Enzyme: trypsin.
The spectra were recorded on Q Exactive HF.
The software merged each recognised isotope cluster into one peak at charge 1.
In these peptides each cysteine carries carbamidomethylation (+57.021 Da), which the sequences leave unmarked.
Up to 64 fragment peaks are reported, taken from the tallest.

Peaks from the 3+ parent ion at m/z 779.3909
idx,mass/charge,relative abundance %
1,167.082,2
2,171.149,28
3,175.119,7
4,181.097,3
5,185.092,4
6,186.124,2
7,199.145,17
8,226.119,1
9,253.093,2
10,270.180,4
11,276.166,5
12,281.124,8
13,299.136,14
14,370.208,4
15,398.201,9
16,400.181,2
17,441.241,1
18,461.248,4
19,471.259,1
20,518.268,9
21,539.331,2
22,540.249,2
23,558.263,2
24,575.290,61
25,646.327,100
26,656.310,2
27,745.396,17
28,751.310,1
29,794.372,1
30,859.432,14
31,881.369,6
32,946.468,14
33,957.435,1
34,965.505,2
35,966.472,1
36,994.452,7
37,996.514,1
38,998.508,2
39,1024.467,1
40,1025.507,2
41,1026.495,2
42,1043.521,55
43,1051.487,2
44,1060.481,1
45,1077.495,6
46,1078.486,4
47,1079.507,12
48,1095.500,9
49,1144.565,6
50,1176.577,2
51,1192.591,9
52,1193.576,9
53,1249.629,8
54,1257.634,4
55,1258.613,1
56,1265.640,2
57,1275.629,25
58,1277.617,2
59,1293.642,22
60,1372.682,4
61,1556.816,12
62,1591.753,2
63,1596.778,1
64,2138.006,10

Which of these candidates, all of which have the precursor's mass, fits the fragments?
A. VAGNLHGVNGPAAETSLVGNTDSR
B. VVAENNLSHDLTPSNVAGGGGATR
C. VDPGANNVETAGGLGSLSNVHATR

B, i.e. VVAENNLSHDLTPSNVAGGGGATR. Matched fragment ions of the b and y series: 1 for A, 22 for B and 2 for C.

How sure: high, 99%
Fragment assignments: 175.12: y1, 276.17: y2, 461.25: y5, 518.27: y6, 575.29: y7, 646.33: y8, 745.40: y9, 859.43: y10, 946.47: y11, 1043.52: y12, 1144.57: y13, 1257.63: y14, 1372.68: y15, 1596.78: y17, 2138.01: y22, 199.15: b2, 270.18: b3, 1079.51: b10, 540.25: b10++, 1192.59: b11, 1293.64: b12, 1591.75: b15, 558.26: y7-NH3, 1025.51: y12-H2O, 1026.50: y12-NH3, 1275.63: b12-H2O, 171.15: a2, 1265.64: a12, 167.08: internal PS-H2O, 185.09: internal PS, 253.09: internal HD, 281.12: internal PSN-H2O, 299.14: internal PSN, 398.20: internal PSNV, 400.18: internal TPSN